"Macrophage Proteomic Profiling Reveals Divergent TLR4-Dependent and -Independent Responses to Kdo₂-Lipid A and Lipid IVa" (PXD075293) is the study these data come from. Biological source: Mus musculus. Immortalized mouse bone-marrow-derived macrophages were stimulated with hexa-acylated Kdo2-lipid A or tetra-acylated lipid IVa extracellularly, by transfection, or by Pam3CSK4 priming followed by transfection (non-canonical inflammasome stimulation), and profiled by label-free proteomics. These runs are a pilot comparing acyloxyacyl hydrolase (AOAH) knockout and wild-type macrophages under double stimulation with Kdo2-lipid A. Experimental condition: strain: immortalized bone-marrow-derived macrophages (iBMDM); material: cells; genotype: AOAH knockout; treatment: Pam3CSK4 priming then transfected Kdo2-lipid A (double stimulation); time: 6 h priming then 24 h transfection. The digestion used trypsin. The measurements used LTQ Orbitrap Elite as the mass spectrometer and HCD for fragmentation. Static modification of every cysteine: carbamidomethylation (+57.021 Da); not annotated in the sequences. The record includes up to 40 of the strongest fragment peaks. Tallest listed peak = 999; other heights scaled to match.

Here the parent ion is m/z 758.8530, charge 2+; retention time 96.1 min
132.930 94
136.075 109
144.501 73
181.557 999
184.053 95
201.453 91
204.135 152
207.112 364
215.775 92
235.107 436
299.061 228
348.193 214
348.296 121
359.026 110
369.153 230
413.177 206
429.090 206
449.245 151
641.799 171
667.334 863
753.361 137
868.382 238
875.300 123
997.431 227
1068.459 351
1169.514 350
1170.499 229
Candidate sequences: {"SFLTAEDCFELGK": 0.99}
Intensity explained: 42% | Cleavages seen: 7 of 12 | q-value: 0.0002 | Organism: Mus musculus
Annotation: {"204.135": "y2", "207.112": "a2", "235.107": "b2", "348.193": "b3", "449.245": "b4", "641.799": "y11²⁺", "753.361": "y6", "868.382": "y7", "997.431": "y8", "1068.459": "y9", "1169.514": "y10"}